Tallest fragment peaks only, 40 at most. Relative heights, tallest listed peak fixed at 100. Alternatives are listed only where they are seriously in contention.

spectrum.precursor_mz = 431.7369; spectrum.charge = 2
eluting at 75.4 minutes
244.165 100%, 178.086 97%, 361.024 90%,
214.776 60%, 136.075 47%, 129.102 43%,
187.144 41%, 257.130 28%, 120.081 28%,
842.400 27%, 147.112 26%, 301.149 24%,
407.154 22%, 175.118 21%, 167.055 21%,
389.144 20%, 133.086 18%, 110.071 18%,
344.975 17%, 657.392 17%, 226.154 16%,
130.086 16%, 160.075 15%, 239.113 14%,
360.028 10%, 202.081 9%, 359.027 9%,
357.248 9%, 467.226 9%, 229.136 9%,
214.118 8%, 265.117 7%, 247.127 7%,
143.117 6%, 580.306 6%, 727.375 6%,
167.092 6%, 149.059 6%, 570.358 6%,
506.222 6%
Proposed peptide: [Acetyl]-YSNVLPK (prob. 0.90)
Mods: acetylation on the N-terminus | Molecular formula: C40H63N9O12 | Explained intensity: 48% | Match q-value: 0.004 | From protein: Inosine-5'-monophosphate dehydrogenase (guaB, B9L902) | Precursor neutral mass: 861.459 Da
Annotation: 129.10 is y1-H2O; 130.09 is y1-NH3; 136.08 is imm Y; 147.11 is y1; 178.09 is a1; 226.15 is y2-H2O; 244.17 is y2; 265.12 is a2; 301.15 is int. SNV; 357.25 is y3; 389.14 is b3-H2O; 407.15 is b3; 506.22 is b4; 570.36 is y5; 657.39 is y6

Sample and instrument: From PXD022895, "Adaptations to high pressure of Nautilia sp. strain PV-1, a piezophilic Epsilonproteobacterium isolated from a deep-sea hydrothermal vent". organism=Nautilia sp. PV-1. Recorded for this sample: strain: PV-1; material: cells; genome: NZ_CP026530. The proteins were cleaved with trypsin. Instrument | Q Exactive HF.